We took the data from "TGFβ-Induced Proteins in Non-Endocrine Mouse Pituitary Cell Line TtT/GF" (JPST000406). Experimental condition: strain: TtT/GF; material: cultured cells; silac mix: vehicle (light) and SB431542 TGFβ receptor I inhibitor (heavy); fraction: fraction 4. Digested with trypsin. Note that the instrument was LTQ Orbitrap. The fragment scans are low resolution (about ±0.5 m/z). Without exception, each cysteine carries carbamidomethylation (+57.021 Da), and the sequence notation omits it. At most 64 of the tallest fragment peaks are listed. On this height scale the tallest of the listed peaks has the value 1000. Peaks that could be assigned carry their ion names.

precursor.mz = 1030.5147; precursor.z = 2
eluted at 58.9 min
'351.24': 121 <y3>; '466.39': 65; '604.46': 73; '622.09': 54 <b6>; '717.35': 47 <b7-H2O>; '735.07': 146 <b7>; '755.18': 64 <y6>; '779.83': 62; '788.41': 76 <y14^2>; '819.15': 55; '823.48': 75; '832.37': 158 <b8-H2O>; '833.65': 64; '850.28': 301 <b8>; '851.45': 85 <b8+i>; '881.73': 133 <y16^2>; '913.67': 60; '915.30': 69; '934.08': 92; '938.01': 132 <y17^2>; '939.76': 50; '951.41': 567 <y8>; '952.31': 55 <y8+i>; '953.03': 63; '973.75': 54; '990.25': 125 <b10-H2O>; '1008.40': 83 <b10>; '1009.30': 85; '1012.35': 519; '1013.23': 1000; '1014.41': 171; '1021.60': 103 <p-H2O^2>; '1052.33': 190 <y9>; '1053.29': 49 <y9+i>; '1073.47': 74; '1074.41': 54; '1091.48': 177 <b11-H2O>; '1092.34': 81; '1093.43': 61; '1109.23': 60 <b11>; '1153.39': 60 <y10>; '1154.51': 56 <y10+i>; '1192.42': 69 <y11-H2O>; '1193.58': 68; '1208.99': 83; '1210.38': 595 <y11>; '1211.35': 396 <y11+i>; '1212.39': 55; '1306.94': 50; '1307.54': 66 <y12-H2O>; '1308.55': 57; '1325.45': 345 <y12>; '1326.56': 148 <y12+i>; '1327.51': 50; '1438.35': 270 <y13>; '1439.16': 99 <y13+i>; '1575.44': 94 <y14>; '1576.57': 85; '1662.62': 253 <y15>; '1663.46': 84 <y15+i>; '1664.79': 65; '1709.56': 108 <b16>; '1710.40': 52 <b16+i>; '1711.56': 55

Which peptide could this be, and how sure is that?
#1 NALVSHLDGTTPVCEDIGR[Label:13C(6)], probability 0.99

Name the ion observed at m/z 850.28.
m/z 850.28 is assigned as b8, that is, the first 8 residues (NALVSHLD), charge 1+.

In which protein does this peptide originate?
Cytochrome b-c1 complex subunit 1, mitochondrial (Uqcrc1, Q9CZ13), residues 397 to 415.